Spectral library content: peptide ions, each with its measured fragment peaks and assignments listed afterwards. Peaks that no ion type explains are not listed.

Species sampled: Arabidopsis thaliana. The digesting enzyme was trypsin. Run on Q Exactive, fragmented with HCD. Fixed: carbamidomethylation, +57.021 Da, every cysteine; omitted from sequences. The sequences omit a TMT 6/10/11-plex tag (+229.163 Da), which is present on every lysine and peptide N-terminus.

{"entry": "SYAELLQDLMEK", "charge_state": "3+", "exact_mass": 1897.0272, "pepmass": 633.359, "mzs": [136.078,230.174,317.209,357.180,376.281,480.272,487.317,505.329,551.311,636.364,637.375,680.353,749.449,793.438,864.487,906.531,1149.620], "intensities": [14,54,6,9,67,7,7,54,17,42,10,100,14,79,14,27,13], "assignment": ["imm(Y)","cleaved tag","b1+","int. LQD","y1+","b2+","y2-H2O+","y2+","b3+","y3+","y3+ M+1","b4+","y4+","b5+","y5+","b6+","b8+"]}
Confidence: almost certain, 99%

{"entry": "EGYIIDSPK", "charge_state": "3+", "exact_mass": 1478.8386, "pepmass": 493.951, "mzs": [136.075,157.097,175.070,185.055,185.093,201.122,203.066,229.118,230.169,237.167,280.684,331.214,359.211,376.274,416.233,473.326,542.349,551.300,560.359,579.295,657.378,664.386,675.386,692.378,805.470,920.495], "intensities": [12,6,4,2,3,3,3,8,36,36,3,4,6,55,23,53,3,35,21,100,9,19,19,61,5,7], "assignment": ["imm(Y)","int. SP-CO","int. DS-CO","int. DS-H2O","int. SP","int. ID-CO","int. DS","int. ID","cleaved tag","y2++","y3++","a1+","b1+","y1+","b2+","y2+","y3-H2O+","a3+","y3+","b3+","y4-H2O+","a4+","y4+","b4+","b5+","b6+"]}
Confidence: almost certain, 99%

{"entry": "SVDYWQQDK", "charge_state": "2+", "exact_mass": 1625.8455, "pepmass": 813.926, "mzs": [136.076,230.169,289.206,317.200,376.274,388.274,416.269,491.299,531.294,619.360,694.364,695.357,730.396,747.419,805.421,880.433,933.488,1096.563,1211.597,1251.574], "intensities": [7,100,10,31,64,8,12,9,82,20,27,21,7,18,5,5,6,10,7,7], "assignment": ["imm(Y)","cleaved tag","a1+","b1+","y1+","a2+","b2+","y2+","b3+","y3+","b4+","b4+ M+1","y4-NH3+","y4+","p-NH3++","b5+","y5+","y6+","y7+","b8+"]}
Confidence: almost certain, 99%